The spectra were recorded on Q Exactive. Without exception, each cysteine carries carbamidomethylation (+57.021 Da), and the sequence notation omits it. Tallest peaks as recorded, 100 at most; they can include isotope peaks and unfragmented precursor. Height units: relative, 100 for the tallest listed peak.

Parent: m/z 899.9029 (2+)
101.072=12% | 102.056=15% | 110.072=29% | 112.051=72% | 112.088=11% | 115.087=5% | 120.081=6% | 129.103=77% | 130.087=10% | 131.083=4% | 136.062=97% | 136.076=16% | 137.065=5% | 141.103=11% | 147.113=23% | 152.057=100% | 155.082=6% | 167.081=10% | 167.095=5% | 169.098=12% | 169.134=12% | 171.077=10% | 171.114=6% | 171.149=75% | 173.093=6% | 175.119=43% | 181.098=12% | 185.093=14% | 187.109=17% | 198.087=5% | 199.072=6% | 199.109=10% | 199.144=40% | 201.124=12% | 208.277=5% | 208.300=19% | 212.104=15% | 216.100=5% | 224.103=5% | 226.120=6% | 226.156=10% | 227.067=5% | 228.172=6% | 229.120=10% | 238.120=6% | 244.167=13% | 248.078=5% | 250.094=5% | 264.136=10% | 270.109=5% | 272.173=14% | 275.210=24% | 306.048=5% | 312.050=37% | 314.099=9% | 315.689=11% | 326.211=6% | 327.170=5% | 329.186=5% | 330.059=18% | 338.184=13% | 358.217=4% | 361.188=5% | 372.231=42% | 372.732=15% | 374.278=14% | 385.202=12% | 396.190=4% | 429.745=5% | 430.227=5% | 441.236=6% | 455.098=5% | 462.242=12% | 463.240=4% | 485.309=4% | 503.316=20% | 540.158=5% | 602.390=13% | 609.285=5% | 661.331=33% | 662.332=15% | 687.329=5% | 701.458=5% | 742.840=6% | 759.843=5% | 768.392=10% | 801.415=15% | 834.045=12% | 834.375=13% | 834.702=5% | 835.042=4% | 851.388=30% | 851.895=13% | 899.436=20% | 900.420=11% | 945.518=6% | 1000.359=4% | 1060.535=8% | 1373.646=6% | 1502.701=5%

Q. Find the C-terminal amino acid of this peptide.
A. That is lysine (K).

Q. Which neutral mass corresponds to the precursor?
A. The neutral mass is 1797.791 Da, from (m/z − 1.00728) × 2.

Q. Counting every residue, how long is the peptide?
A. 15 residues.

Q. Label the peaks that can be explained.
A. 147.113 -> y1+, 275.210 -> y2+, 374.278 -> y3+, 503.316 -> y4+, 602.390 -> y5+, 701.458 -> y6+, 945.518 -> y8+, 199.144 -> b2+, 129.103 -> y1-H2O+, 130.087 -> y1-NH3+, 485.309 -> y4-H2O+, 1373.646 -> y12-H3PO4+, 687.329 -> y12-H3PO4++, 1502.701 -> y13-H3PO4+, 171.149 -> a2+, 102.056 -> immonium E

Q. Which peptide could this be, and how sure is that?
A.
- VVEDS(ph)EDDEVVEVKK (99%)

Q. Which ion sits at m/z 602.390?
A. It is y5+ at m/z 602.390: the last 5 residues (VEVKK), charge 1+.

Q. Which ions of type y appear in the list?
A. y1, y2, y3, y4, y5, y6 and y8.

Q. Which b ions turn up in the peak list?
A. b2.